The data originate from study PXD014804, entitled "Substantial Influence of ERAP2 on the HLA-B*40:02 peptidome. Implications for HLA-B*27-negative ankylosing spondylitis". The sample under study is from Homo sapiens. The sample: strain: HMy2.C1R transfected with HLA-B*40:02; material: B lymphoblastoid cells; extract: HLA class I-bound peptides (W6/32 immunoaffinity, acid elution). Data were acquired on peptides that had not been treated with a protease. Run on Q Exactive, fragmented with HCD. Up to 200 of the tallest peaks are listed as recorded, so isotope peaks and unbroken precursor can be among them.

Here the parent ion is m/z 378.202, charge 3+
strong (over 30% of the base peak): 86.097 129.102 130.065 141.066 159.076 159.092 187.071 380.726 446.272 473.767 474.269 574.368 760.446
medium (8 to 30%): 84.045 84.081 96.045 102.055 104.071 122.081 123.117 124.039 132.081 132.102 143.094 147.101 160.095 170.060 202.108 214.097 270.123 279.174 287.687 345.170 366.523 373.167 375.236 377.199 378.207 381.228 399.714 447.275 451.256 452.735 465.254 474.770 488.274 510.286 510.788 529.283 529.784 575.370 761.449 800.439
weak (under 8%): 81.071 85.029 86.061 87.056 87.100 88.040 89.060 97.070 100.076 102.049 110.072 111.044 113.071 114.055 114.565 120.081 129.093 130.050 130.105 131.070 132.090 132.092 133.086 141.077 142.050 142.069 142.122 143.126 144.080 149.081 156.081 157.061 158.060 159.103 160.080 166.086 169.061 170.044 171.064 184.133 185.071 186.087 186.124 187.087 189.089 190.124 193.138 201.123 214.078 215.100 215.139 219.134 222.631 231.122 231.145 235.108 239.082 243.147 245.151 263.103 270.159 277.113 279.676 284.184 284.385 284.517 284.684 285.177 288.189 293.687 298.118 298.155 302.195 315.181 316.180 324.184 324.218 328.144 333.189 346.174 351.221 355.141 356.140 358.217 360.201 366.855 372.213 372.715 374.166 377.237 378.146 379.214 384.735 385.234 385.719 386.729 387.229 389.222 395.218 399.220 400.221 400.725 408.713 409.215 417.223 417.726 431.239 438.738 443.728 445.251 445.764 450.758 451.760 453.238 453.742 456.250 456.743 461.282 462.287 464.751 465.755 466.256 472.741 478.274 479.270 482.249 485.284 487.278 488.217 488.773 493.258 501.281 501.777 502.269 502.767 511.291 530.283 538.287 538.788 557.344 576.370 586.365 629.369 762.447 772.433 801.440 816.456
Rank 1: GEWWKARSL
Confidence: confident
Modified residues: none
Calculated mass: 1131.5825 Da
Share of listed intensity explained: 55%
Backbone bonds with an ion: 8 of 8
Protein: Tyrosine-protein kinase HCK (HCK, P08631)
Organism: Homo sapiens
Residues whose order the peaks leave open: none
What each peak is: 159.08 -> a2+; 159.09 -> W immonium; 574.37 -> y5+; 473.77 -> y7++; 446.27 -> y4+; 86.10 -> L/I immonium; 474.27 -> y7++ isotope; 187.07 -> b2+; 380.73 -> y6++; 760.45 -> y6+; 102.06 -> E immonium; 529.28 -> y8-H2O++; 287.69 -> y5++; 132.10 -> y1+; 575.37 -> y5+ isotope; 345.17 -> internal WW-CO; 529.78 -> y8-H2O++ isotope; 84.05 -> E-H2O immonium; 465.25 -> y7-NH3++; 381.23 -> y6++ isotope; 761.45 -> y6+ isotope; 84.08 -> K-NH3 immonium; 447.28 -> y4+ isotope; 373.17 -> internal WW; 279.17 -> y5-NH3++; 375.24 -> y3+; 474.77 -> y7++ 2nd isotope; 160.10 -> W immonium isotope; 465.76 -> y7-NH3++ isotope; 538.29 -> y8++; 538.79 -> y8++ isotope; 372.21 -> y6-NH3++; 160.08 -> a2+ isotope; 201.12 -> y2-H2O+; 87.10 -> L/I immonium isotope; 315.18 -> internal WK; 530.28 -> y8-H2O++ 2nd isotope; 288.19 -> y5++ isotope; 346.17 -> internal WW-CO isotope; 762.45 -> y6+ 2nd isotope; 576.37 -> y5+ 2nd isotope; 169.06 -> b2-H2O+; 279.68 -> y5-NH3++ isotope; 466.26 -> y7-NH3++ 2nd isotope; 557.34 -> y5-NH3+; 219.13 -> y2+; 316.18 -> y7+++; 372.72 -> y6-NH3++ isotope; 355.14 -> b3-H2O+; 374.17 -> internal WW isotope